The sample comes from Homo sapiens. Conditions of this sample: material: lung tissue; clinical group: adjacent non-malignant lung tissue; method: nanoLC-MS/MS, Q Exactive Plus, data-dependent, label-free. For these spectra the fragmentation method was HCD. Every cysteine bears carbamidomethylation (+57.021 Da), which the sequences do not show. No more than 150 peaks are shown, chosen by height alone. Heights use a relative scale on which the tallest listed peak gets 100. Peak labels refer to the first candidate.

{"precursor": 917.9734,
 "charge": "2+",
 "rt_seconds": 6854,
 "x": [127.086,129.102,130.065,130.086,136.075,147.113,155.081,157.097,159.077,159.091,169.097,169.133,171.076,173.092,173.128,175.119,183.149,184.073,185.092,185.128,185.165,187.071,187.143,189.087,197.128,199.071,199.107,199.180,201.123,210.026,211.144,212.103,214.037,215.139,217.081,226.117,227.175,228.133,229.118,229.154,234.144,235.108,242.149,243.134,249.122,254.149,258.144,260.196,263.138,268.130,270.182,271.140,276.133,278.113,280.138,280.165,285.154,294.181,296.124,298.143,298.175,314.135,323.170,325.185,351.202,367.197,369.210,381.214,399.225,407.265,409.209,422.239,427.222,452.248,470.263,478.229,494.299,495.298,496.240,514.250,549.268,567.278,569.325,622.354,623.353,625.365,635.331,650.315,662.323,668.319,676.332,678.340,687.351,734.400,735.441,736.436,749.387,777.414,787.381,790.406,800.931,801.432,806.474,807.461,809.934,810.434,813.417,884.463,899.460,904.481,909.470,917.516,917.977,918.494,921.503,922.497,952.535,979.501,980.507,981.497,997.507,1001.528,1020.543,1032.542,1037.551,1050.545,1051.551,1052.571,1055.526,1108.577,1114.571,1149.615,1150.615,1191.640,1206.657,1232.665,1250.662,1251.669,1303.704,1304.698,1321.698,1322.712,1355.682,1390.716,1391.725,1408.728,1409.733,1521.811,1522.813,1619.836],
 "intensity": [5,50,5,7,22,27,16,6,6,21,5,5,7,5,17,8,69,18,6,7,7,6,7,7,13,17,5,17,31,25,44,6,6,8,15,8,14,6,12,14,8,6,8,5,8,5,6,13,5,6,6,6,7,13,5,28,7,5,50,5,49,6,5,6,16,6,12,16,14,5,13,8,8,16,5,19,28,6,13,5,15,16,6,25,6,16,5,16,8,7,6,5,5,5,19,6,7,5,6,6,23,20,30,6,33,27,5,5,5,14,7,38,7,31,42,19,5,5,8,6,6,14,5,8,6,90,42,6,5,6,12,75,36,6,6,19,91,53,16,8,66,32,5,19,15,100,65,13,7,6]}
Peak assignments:
mz,ion
147.11,y1
260.20,y2
407.27,y3
494.30,y4
622.35,y5
735.44,y6
806.47,y7
921.50,y8
1050.55,y9
1149.62,y10
1250.66,y11
1321.70,y12
1408.73,y13
1521.81,y14
809.93,y15 2+
217.08,b2
314.14,b3
427.22,b4
514.25,b5
129.10,y1-H2O
130.09,y1-NH3
904.48,y8-NH3
452.25,y8-H2O 2+
1032.54,y9-H2O
1390.72,y13-H2O
800.93,y15-H2O 2+
199.07,b2-H2O
296.12,b3-H2O
409.21,b4-H2O
496.24,b5-H2O
567.28,b6-H2O
668.32,b7-H2O
189.09,a2
399.23,a4
909.47,p-NH3 2+
917.98,p 2+
155.08,int AT-H2O
157.10,int SP-CO
159.08,int SA
173.09,int AT
173.13,int LS-CO
183.15,int PL-CO
185.09,int SP
185.13,int AL
187.07,int DA
201.12,int LS
211.14,int PL
229.12,int VE
235.11,int SF
242.15,int LQ
280.17,int SPL-H2O
298.18,int SPL
369.21,int PLSA
470.26,int PLSAT
569.33,int PLSATV
495.30,y4 iso1
623.35,y5 iso1
801.43,y15-H2O 2+ iso1
810.43,y15 2+ iso1
1051.55,y9 iso1
1150.62,y10 iso1
1251.67,y11 iso1
1322.71,y12 iso1
1391.73,y13-H2O iso1
1409.73,y13 iso1
1522.81,y14 iso1
Proposed peptide: ESPLSATVEDALQSFLK
Confidence in the match: 99%
Chemical formula: C81H131N19O29 | Explained intensity: 67% | Cleavages seen: 15 of 16 | Protein's organism: Homo sapiens | Precursor neutral mass: 1833.932 Da | Residues the ladder does not order: E1-S2